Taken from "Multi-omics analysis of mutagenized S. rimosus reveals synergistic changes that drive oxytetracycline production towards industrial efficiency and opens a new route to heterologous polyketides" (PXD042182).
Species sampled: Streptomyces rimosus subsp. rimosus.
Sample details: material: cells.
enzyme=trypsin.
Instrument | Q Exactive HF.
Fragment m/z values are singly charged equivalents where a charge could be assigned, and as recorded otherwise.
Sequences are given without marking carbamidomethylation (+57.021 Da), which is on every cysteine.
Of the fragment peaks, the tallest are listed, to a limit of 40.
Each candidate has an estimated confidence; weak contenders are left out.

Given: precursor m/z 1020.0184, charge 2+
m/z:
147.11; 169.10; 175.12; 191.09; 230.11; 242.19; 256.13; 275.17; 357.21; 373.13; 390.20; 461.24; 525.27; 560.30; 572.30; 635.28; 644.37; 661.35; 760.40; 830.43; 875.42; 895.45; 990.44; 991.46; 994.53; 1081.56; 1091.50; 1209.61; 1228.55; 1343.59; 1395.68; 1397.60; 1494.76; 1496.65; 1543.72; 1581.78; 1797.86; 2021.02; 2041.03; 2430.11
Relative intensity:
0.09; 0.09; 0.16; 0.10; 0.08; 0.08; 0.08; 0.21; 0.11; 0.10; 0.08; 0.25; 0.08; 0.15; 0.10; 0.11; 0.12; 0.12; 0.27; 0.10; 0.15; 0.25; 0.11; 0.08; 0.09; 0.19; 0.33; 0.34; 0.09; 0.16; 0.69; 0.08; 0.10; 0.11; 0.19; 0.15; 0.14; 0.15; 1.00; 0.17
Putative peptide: LKDTSVGEGASVSFTVADGAK
Confidence in the match: near certain
Could also be: none
Modified residues: none
Elemental formula: C87H143N23O33
Precursor error: +0.2 ppm
Intensity explained: 44%
Bonds covered: 14 of 20
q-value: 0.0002
Precursor neutral mass: 2038.022 Da
Residues whose order the peaks leave open: L1-K2, G7-E8, G9-A10, S13-F14, T15-V16, G19-A20
Peak annotations:
147.11 → y1
242.19 → b2
275.17 → y3
357.21 → b3
390.20 → y4
461.24 → y5
644.37 → b6
661.35 → y7
830.43 → b8
895.45 → y9
994.53 → y10
1081.56 → y11
1209.61 → y13
1395.68 → y15
1494.76 → y16
1581.78 → y17
1797.86 → y19